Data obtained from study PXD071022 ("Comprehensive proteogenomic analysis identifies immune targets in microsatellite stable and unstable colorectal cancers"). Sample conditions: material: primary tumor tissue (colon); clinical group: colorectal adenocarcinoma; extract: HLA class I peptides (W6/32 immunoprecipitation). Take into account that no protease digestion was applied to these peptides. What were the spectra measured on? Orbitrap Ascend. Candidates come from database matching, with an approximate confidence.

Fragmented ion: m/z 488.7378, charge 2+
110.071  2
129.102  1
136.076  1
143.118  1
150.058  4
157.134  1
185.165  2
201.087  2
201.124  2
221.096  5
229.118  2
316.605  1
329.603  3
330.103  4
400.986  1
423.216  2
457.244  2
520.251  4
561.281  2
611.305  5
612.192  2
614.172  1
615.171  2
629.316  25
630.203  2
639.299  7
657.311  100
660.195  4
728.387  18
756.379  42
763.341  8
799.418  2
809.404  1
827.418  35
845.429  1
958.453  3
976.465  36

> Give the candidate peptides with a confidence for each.
1. ERFSHVAM (near certain, 98%)

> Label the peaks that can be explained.
b5 = 657.311, b6 = 756.379, parent = 976.465, b7 = 827.418, a5 = 629.316, a6 = 728.387, b5-H2O = 639.299, y2 = 221.096, b4 = 520.251, y1 = 150.058, y4 2+ = 229.118, a7 = 799.418, imm(H) = 110.071, b7-H2O = 809.404

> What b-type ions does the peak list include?
b4, b5, b6 and b7.

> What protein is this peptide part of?
CCR4-NOT transcription complex subunit 9 (CNOT9, Q92600), residues 204 to 211.

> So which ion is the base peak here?
The peak at m/z 657.311 belongs to b5, i.e. the first 5 residues (ERFSH), charge 1+.